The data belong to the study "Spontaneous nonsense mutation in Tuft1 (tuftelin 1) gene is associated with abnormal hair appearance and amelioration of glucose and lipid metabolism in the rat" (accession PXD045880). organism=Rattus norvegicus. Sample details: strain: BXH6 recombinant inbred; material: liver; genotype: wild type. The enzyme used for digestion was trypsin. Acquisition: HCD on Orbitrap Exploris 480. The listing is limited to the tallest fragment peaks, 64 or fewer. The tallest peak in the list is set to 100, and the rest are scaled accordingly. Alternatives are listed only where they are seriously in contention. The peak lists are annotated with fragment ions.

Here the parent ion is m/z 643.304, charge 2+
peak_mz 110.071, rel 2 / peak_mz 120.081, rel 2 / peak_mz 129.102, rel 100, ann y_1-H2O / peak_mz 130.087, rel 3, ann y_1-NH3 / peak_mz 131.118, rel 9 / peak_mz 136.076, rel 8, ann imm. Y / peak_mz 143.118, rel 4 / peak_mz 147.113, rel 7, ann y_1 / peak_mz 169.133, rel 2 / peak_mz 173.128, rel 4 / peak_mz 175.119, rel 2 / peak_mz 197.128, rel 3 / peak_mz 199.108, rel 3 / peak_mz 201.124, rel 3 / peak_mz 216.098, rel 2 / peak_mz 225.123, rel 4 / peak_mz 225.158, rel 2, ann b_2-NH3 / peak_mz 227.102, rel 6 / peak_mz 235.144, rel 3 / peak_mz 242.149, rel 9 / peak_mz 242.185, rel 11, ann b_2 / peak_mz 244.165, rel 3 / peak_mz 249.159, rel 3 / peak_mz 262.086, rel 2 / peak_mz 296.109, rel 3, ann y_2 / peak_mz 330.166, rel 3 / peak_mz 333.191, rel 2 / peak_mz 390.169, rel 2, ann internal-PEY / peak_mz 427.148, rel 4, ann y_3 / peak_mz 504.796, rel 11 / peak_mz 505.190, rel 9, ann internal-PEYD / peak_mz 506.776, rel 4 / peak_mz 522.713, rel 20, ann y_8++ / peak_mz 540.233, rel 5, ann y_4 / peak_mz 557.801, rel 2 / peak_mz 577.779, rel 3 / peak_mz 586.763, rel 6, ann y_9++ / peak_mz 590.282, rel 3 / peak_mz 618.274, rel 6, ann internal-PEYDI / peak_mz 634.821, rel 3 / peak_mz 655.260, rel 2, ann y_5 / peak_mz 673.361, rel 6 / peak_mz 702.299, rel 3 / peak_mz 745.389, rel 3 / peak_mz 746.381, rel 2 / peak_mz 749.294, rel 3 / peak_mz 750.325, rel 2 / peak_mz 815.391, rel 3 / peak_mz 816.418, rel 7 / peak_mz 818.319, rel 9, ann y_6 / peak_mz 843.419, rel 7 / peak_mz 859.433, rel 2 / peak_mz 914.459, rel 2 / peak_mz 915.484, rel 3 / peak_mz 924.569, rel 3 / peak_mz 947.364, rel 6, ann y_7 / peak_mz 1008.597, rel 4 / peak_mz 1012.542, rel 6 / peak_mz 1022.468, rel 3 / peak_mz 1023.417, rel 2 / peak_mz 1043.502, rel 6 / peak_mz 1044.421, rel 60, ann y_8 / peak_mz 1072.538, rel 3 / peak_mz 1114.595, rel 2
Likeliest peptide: LKPEYDIMC(mmts)K
Estimated probability: 99%
Could also be: none close
Mods: methylthio (MMTS) blocking on C9; Elemental formula: C56H92N12O16S3; Theoretical neutral mass: 1284.5916 Da; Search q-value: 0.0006; Taxon: Rattus norvegicus; Precursor neutral mass: 1284.593 Da